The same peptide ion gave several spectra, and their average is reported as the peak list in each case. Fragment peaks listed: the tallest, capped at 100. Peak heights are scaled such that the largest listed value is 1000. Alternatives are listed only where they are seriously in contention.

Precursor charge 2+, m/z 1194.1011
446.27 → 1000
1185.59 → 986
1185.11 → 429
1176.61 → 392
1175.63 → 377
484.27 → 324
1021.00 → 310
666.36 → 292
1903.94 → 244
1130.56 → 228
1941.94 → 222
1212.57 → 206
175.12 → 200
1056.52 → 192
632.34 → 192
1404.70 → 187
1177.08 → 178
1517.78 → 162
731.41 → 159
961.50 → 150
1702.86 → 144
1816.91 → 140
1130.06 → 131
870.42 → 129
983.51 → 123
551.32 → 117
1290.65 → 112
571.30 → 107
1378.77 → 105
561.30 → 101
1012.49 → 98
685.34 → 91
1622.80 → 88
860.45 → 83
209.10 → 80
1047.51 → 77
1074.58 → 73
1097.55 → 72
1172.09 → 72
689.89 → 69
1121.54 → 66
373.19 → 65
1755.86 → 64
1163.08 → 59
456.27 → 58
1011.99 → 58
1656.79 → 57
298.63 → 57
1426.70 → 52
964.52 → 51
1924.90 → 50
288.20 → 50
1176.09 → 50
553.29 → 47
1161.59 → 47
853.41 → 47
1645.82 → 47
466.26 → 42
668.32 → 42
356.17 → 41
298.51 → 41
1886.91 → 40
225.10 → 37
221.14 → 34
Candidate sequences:
1. KFAHSNGQLNDTLTEVADGTLR, probability 0.99
Molecular formula: C101H163N31O36 | Monoisotopic mass: 2386.1877 Da | Bond coverage: 20 of 21 | Source protein: NADPH:quinone oxidoreductase MdaB (mdaB, P0AEY5) | Residues: 12-33 | Residues whose order the peaks leave open: G19-T20
Matched peaks: 175.12 [y1+], 288.20 [y2+], 446.27 [y4+], 561.30 [y5+], 632.34 [y6+], 731.41 [y7+], 860.45 [y8+], 961.50 [y9+], 1074.58 [y10+], 1175.63 [y11+], 1290.65 [y12+], 1404.70 [y13+], 1517.78 [y14+], 1645.82 [y15+], 1702.86 [y16+], 1816.91 [y17+], 1903.94 [y18+], 1021.00 [y19++], 1056.52 [y20++], 1130.06 [y21++], 484.27 [b4+], 571.30 [b5+], 685.34 [b6+], 870.42 [b8+], 983.51 [b9+], 1097.55 [b10+], 1212.57 [b11+], 1426.70 [b13+], 1656.79 [b15+], 1755.86 [b16+], 1941.94 [b18+], 1886.91 [y18-NH3+], 1011.99 [y19-H2O++], 1012.49 [y19-NH3++], 1047.51 [y20-H2O++], 1121.54 [y21-NH3++], 466.26 [b4-H2O+], 553.29 [b5-H2O+], 668.32 [b6-NH3+], 1924.90 [b18-NH3+], 456.27 [a4+], 1185.59 [precursor-NH3++], 209.10 [int AH], 225.10 [int HS], 356.17 [int FAH], 1130.56 [y21++ M+1]

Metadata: Origin (species): Escherichia coli. The peptide ions were fragmented by HCD.